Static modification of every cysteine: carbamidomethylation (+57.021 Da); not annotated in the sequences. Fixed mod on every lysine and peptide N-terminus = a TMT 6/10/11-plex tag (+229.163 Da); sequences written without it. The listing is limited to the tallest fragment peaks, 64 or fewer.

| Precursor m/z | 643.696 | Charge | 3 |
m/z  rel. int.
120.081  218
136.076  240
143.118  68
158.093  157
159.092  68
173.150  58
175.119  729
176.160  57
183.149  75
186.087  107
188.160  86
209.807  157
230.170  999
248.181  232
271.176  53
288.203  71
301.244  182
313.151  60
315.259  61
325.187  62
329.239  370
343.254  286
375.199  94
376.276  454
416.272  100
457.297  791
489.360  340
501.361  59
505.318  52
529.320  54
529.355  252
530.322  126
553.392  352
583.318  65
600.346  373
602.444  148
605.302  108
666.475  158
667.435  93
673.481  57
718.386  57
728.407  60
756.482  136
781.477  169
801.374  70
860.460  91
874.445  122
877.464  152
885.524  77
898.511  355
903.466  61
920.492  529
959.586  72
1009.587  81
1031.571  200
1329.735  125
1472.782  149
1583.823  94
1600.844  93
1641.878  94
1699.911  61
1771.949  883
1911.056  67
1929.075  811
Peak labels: 158.093 is y1-NH3, 175.119 is y1, 230.170 is whole tag, 271.176 is y2-NH3, 288.203 is y2, 301.244 is a1, 313.151 is int QPS, 325.187 is int PLN, 329.239 is b1, 457.297 is b2, 583.318 is y5-NH3, 600.346 is y5, 667.435 is b4, 728.407 is y6, 781.477 is b5, 898.511 is y8, 1031.571 is b7, 1329.735 is b10, 1472.782 is y13, 1583.823 is y14-NH3, 1600.844 is y14, 1641.878 is b13, 1929.075 is prec
Proposed sequence: VQPLNLDGLQPSQLR and a sodium ion in place of a proton (+21.982 Da), position not fixed by the fragments
Posterior probability: 0.90
Measured neutral mass: 1928.066 Da

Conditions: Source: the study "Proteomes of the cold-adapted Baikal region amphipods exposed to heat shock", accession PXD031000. Digest: trypsin. Instrument | Q Exactive. The peak lists were processed by MaxQuant, which moves fragments of known charge to their 1+ m/z.